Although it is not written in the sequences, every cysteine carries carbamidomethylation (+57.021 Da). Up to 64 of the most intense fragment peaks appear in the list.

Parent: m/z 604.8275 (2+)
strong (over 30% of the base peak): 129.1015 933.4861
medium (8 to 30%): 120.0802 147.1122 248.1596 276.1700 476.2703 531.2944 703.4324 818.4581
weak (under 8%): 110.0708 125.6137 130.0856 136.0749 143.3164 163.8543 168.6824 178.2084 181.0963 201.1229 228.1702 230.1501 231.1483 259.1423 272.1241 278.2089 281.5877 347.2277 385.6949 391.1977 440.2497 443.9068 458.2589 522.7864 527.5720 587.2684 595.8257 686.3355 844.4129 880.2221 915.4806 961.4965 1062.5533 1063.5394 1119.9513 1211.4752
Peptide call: FKDDVKEVTK
Confidence: 99%
Formula: C54H89N13O18
Error: -3.6 ppm
Bond coverage: 8 of 9
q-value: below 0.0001
Protein's organism: Flavobacterium johnsoniae
Neutral mass: 1207.640 Da
Stretches of unproven order: V5-K6
Annotated peaks: 147.1122: y1; 248.1596: y2; 347.2277: y3; 476.2703: y4; 703.4324: y6; 818.4581: y7; 933.4861: y8; 531.2944: y9^2+; 276.1700: b2; 391.1977: b3; 961.4965: b8; 1062.5533: b9; 129.1015: y1-H2O; 130.0856: y1-NH3; 230.1501: y2-H2O; 458.2589: y4-H2O; 915.4806: y8-H2O; 522.7864: y9-NH3^2+; 259.1423: b2-NH3; 844.4129: b7-H2O; 595.8257: p-H2O^2+; 201.1229: VT internal; 228.1702: VK internal; 120.0802: Imm-F

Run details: The sample originates from Flavobacterium johnsoniae UW101. Experimental condition: strain: UW101; extract: SDS-PAGE gel bands, trypsin digest. The digest was prepared with trypsin. The mass spectrometer used for acquisition was Orbitrap Fusion Lumos.